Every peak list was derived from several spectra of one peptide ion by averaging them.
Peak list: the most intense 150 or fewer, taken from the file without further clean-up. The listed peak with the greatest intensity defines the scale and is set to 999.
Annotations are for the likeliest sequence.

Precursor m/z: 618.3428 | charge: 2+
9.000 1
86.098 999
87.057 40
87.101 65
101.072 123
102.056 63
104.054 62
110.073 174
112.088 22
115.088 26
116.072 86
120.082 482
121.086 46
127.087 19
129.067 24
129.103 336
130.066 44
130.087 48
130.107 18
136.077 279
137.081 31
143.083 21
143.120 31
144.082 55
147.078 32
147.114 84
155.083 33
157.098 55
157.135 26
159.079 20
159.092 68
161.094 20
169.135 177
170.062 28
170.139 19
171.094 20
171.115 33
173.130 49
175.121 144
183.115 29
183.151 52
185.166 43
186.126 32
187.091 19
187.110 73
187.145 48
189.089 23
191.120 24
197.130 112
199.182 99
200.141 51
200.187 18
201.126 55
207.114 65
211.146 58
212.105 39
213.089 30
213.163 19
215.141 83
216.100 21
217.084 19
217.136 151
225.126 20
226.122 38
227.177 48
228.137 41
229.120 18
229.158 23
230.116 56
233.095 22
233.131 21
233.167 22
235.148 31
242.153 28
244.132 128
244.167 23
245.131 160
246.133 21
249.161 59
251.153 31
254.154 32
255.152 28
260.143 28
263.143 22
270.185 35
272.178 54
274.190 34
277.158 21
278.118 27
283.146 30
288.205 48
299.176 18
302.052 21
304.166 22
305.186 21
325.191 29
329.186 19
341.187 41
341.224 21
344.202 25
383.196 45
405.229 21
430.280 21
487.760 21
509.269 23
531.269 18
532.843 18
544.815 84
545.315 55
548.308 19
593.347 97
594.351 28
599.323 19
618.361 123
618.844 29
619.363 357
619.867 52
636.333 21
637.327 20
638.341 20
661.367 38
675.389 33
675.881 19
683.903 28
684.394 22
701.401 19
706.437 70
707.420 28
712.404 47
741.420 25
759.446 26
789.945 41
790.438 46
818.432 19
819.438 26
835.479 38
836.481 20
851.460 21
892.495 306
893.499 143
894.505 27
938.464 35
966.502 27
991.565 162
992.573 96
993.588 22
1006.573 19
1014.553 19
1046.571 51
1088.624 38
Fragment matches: 175.12 is y1 +R | 430.28 is y4 +ALA | 593.35 is y5 +Y | 706.44 is y6 +I | 835.48 is y7 +E | 892.50 is y8 +G | 991.57 is y9 +V | 1088.62 is y10 +P | 544.82 is y10^2 | 245.13 is b2 +FP | 344.20 is b3 +V | 217.14 is a2 | 129.10 is int. VG-CO | 157.10 is int. VG | 169.14 is int. PV-CO | 197.13 is int. PV | 249.16 is int. IY-CO | 254.15 is int. PVG | 277.16 is int. IY | 383.20 is int. PVGE | 86.10 is immonium L/I | 102.06 is immonium E | 112.09 is immonium R-NH3 | 120.08 is immonium F | 136.08 is immonium Y | 87.10 is immonium L/I M+1 | 121.09 is immonium F M+1 | 130.11 is int. VG-CO M+1 | 137.08 is immonium Y M+1 | 170.14 is int. PV-CO M+1 | 246.13 is b2 M+1 | 545.32 is y10^2 M+1 | 594.35 is y5 M+1 | 836.48 is y7 M+1 | 893.50 is y8 M+1 | 894.51 is y8 M+2 | 992.57 is y9 M+1 | 993.59 is y9 M+2
Proposed peptides: {"FPVGEIYALAR": "99%"}
Molecular formula: C59H90N14O15 | Calculated mass: 1234.6710 Da | Matched intensity: 51% | From protein: USG-1 protein (usg, P08390) | Residues: 29-39 | Species: Escherichia coli | Order not fixed by the main ion series: A8-A10

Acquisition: Sample species: Escherichia coli. Spectra were acquired by HCD fragmentation.